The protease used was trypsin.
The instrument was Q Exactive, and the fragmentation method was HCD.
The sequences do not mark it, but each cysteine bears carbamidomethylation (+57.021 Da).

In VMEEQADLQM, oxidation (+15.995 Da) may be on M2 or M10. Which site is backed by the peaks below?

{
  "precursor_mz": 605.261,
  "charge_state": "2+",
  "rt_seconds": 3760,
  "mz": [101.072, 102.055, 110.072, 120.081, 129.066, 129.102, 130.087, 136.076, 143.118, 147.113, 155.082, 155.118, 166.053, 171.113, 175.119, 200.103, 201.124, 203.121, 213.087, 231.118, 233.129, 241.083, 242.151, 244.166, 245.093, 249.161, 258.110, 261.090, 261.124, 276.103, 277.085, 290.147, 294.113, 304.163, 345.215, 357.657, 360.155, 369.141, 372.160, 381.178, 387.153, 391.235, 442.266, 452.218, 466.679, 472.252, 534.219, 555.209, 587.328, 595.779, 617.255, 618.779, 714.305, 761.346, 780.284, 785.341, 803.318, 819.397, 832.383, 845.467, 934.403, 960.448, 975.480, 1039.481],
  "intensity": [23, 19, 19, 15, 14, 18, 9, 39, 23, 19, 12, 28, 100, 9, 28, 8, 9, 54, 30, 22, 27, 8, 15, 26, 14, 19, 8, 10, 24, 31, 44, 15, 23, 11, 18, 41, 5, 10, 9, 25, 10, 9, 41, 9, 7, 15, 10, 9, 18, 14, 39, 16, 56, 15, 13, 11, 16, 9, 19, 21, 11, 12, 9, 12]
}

y1 at 166.053, y2 at 294.113 and b5 at 617.255: consistent with M10, not with M2. M10 bears the modification, and the peptide is VMEEQADLQM[Oxidation].

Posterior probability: 99%
Interpreted peaks: 166.053 [y1]; 294.113 [y2]; 231.118 [b2]; 360.155 [b3]; 617.255 [b5]; 803.318 [b7]; 276.103 [y2-H2O]; 277.085 [y2-NH3]; 203.121 [a2]; 369.141 [EEQ-H2O internal]; 387.153 [EEQ internal]; 101.072 [imm Q]; 102.055 [imm E]